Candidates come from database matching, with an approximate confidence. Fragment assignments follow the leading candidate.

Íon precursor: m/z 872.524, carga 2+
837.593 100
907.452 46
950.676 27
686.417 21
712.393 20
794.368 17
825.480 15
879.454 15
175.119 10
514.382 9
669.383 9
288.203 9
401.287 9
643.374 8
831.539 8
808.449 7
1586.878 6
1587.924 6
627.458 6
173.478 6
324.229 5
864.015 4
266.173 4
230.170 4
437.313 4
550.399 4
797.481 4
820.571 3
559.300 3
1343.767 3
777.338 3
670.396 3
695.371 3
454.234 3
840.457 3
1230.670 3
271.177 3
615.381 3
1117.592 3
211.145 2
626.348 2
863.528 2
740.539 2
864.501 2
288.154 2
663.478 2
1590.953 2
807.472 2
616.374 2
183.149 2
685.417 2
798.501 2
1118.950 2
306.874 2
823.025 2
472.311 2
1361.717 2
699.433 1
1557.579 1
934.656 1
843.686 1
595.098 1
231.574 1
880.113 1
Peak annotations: 175.12 [y(1) +R], 288.20 [y(2) +L], 401.29 [y(3) +I], 627.46 [y(5) +LL], 740.54 [y(6) +L], 837.59 [y(7) +P], 950.68 [y(8) +L], 643.37 [b(3) +[+229.1629]-QRE], 794.37 [b(4) +C[+47.9847]], 907.45 [b(5) +L], 1117.59 [b(7) +PL], 559.30 [b(7)++], 1230.67 [b(8) +L], 1343.77 [b(9) +L], 271.18 [y(2)-NH3], 820.57 [y(7)-NH3], 626.35 [b(3)-NH3], 777.34 [b(4)-NH3], 615.38 [a(3)], 879.45 [a(5)], 863.53 [precursor-H2O++], 864.02 [precursor-NH3++], 183.15 [LP-CO internal], 211.15 [LP internal], 324.23 [LPL internal], 437.31 [LPLL internal], 550.40 [PLLLI internal], 663.48 [PLLLIL internal], 230.17 [whole tag]
Assignment: [+229.1629]-QREC[+47.9847]LPLLLILR (90%)
Molecular formula: C74[13C]4H139N20[15N]O21S; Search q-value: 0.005; Protein: 40S ribosomal protein S4 (CHLRE_06g308250v5, A8IMP6); Observed mass: 1743.033 Da

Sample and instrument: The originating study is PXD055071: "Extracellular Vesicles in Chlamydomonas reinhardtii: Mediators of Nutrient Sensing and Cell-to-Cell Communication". Sample: Chlamydomonas reinhardtii. Experimental condition: material: extracellular vesicles from culture medium. Protease used: trypsin. MS/MS on Orbitrap Fusion, fragmentation by HCD.